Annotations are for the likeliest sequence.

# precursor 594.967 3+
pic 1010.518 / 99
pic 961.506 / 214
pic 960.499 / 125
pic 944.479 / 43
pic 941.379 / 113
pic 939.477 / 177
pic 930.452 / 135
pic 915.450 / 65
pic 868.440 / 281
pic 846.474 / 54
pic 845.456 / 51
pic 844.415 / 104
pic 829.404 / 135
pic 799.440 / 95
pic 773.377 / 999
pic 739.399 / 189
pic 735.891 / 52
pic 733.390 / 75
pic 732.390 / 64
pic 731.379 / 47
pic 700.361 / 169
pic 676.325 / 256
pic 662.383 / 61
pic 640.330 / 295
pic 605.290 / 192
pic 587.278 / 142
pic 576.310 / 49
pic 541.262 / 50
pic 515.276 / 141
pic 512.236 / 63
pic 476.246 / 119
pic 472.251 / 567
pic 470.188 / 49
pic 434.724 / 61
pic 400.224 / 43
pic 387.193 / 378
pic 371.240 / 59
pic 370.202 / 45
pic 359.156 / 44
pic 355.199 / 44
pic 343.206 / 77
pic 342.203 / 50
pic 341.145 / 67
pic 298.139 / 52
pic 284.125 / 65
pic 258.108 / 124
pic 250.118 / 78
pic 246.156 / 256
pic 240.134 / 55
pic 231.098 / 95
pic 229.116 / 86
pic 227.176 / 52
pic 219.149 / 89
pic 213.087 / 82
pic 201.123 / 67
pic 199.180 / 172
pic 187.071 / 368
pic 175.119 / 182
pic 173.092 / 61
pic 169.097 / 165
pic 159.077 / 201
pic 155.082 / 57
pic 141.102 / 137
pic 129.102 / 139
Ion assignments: 175.119 -> y1 | 246.156 -> y2 | 476.246 -> y4 | 605.290 -> y5 | 676.325 -> y6 | 773.377 -> y7 | 387.193 -> y7 2+ | 844.415 -> y8 | 915.450 -> y9 | 541.262 -> b5 | 640.330 -> b6 | 739.399 -> b7 | 370.202 -> b7 2+ | 868.440 -> b8 | 434.724 -> b8 2+ | 939.477 -> b9 | 1010.518 -> b10 | 587.278 -> y5-H2O | 141.102 -> AP-CO internal | 159.077 -> DA-CO internal | 169.097 -> AP internal | 187.071 -> DA internal | 201.123 -> EV-CO internal | 213.087 -> PD internal | 229.116 -> EV internal | 231.098 -> ET internal | 240.134 -> AAP internal | 284.125 -> PDA internal | 298.139 -> PAE internal | 512.236 -> PDAEV internal
Sequence: KPDAEVVEAAPAETEAR
Confidence in the match: very strong
Mods: none; Intensity explained: 61%; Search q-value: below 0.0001; Protein: Uncharacterized protein (MXAN_4211, Q1D4N7); Observed mass: 1781.879 Da; Order taken from the database: K1-E5, T14-E15

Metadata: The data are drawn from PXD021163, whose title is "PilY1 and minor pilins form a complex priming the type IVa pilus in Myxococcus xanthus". Material from Myxococcus xanthus DK 1622 was analysed. Experimental condition: strain: DK1622 derivative. Protein digestion was performed with trypsin. Acquisition instrument: Q Exactive.